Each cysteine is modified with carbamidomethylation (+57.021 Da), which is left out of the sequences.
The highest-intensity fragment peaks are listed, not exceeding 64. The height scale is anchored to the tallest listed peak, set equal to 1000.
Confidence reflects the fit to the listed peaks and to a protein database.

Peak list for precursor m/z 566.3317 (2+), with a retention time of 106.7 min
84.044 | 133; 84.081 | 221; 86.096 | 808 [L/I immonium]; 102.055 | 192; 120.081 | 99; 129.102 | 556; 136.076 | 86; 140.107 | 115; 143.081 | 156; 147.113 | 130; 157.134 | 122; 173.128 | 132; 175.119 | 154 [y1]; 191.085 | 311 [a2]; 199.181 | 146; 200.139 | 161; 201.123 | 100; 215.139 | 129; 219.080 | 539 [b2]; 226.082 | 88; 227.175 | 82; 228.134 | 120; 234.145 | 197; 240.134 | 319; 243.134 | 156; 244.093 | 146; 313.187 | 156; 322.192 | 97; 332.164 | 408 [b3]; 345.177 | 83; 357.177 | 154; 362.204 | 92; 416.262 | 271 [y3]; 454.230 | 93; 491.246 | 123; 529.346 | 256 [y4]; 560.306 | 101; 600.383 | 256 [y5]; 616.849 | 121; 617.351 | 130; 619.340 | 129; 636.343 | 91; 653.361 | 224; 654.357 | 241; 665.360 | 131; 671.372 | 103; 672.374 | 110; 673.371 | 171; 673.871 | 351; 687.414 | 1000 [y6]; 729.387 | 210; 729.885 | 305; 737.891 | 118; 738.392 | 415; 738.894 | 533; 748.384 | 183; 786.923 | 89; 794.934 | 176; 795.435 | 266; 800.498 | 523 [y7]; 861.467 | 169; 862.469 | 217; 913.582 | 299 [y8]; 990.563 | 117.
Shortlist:
  SMLLSAIGK[Propionyl]R, fairly confident
Modified residues: propionylation on K9 | Calculated mass: 1130.6482 Da | Error: +0.6 ppm | Share of listed intensity explained: 35% | Cleavages seen: 7 of 9 | Protein's organism: Homo sapiens | Measured neutral mass: 1130.649 Da | Stretches of unproven order: S1-M2, G8-K9

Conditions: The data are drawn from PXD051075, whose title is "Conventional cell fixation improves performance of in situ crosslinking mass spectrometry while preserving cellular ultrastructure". The study's record names Escherichia coli and Homo sapiens. Sample details: strain: A549; material: cells; treatment: no fixation; dose: 1 mM labeling reagent; time: 30 min labeling; medium: Ham's F-12K with 10% FBS. Digestion enzyme: trypsin. Data were collected with HCD fragmentation on Orbitrap Eclipse.